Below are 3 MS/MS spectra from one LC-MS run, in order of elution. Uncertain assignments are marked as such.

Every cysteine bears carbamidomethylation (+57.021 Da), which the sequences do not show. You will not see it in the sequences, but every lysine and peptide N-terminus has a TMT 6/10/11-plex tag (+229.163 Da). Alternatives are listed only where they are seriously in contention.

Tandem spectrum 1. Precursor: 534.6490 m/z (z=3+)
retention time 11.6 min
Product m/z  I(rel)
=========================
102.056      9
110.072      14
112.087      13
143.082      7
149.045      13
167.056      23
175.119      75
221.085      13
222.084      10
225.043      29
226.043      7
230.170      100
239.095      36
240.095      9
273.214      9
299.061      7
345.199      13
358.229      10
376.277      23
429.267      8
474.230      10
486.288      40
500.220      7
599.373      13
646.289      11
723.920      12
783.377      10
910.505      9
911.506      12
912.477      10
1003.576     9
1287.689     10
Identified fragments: no ion series assigned
Peptide: none found
Observed mass: 1600.925 Da

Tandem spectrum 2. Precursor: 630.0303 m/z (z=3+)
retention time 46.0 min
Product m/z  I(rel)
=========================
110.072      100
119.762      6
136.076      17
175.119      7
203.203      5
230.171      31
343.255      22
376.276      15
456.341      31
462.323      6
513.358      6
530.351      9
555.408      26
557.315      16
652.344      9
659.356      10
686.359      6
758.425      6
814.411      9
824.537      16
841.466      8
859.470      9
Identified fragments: no ion series assigned
Peptide: unassigned
Observed mass: 1887.069 Da

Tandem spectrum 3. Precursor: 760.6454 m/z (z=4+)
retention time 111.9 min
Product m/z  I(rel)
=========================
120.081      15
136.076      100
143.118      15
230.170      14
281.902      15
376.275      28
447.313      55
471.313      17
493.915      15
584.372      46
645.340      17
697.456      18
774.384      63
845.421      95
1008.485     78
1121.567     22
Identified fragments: no ion series assigned
Peptide: no confident match
Observed mass: 3038.552 Da

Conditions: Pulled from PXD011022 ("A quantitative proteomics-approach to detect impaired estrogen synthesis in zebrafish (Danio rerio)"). The analysed material came from Danio rerio. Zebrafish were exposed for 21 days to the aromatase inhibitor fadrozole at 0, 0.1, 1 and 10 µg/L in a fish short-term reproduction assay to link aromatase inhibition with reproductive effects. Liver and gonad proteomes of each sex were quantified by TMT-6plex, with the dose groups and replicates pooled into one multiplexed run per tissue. Conditions of this sample: material: testis; time: 21 days exposure. The proteins had been digested by trypsin. Measured on Q Exactive.